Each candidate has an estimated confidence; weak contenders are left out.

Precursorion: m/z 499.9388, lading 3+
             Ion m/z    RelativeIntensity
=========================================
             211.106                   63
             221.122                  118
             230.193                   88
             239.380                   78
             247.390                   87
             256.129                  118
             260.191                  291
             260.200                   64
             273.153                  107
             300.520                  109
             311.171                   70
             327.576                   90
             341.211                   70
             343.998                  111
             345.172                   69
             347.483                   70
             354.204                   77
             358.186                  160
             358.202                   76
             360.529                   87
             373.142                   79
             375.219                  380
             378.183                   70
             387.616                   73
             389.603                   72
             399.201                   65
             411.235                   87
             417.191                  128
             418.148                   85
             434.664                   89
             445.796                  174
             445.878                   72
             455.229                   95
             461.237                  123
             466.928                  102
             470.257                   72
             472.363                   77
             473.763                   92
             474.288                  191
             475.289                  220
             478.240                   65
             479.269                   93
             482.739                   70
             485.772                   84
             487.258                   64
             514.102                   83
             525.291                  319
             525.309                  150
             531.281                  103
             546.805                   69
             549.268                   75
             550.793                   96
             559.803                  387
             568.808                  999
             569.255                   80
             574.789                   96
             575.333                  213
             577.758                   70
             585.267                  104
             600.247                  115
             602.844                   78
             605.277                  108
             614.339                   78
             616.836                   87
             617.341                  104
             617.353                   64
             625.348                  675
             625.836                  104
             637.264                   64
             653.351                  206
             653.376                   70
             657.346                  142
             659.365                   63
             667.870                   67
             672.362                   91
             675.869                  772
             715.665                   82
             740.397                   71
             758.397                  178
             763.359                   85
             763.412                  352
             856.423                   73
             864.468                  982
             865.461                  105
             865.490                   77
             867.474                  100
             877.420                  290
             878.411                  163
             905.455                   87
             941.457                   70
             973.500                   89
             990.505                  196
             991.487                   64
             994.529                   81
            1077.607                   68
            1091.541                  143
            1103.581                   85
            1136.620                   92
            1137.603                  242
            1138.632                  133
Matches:
* FTISK(cam)TSTTVDLK (good)
Chemical formula: C66H112N16O23
Error: -9.4 ppm
Intensity explained: 43%
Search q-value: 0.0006
Interpreted peaks: a2 at 221.122; y2 at 260.200; internal-SK(cam) at 273.153; y3-NH3 at 358.202; y3 at 375.219; internal-TTVD at 417.191; y4 at 474.288; y9²⁺ at 525.291; y10-H2O²⁺ at 559.803; y10²⁺ at 568.808; y5 at 575.333; y11-NH3²⁺ at 616.836; y11-NH3²⁺ M+1 at 617.341; y11²⁺ at 625.348; y6-NH3 at 659.365; y12²⁺ at 675.869; y7 at 763.412; y8 at 864.468; b8-H2O at 905.455; y10 at 1136.620

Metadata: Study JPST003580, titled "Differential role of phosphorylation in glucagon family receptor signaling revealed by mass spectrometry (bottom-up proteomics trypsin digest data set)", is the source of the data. This sample is of Homo sapiens origin. The study asks which C-terminal tail residues of glucagon-family class B1 GPCRs (GCGR, GIPR, GLP-1R) become phosphorylated after agonist stimulation. In this bottom-up dataset, HEK293-derived cells transiently expressing FLAG-tagged GCGR or GIPR were stimulated for 10 min with 1 µM native peptide agonist or DMSO vehicle. In a further GCGR experiment, cells were treated with a biotinylated agonist or antagonist and the receptor was enriched on streptavidin. Receptors were immunoprecipitated or enriched and digested with trypsin for phosphopeptide quantification. The sample: strain: FreeStyle 293-F; material: cells; treatment: vehicle (DMSO); time: 10 min. The peptides come from proteins digested with trypsin.